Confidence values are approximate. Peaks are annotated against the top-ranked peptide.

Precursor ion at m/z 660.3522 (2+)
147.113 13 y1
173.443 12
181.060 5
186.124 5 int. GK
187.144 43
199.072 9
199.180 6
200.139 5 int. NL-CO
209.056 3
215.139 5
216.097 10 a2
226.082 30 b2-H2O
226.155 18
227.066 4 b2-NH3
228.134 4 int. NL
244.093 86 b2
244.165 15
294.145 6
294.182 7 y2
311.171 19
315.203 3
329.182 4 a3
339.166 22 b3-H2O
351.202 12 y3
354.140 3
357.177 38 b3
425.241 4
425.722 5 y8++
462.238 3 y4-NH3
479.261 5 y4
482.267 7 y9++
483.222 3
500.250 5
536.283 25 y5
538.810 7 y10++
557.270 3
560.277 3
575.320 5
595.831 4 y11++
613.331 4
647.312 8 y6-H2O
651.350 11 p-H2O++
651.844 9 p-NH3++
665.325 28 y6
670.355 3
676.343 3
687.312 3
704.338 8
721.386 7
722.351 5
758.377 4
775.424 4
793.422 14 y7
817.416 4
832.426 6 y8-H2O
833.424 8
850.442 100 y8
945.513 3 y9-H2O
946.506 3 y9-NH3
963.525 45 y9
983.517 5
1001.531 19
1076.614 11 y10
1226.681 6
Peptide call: ENLLGKEGQGFK
ID confidence: 99%
Intensity explained: 68%
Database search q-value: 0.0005
Neutral mass: 1318.690 Da

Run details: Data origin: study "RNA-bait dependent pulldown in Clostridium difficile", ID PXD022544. The biological source of the sample is Clostridioides difficile 630. Sample details: strain: 630; material: cell lysate; extract: RNA-bait pull-down eluate (streptavidin beads). For digestion, trypsin was used. Spectra were acquired by HCD fragmentation; the instrument was Orbitrap Fusion.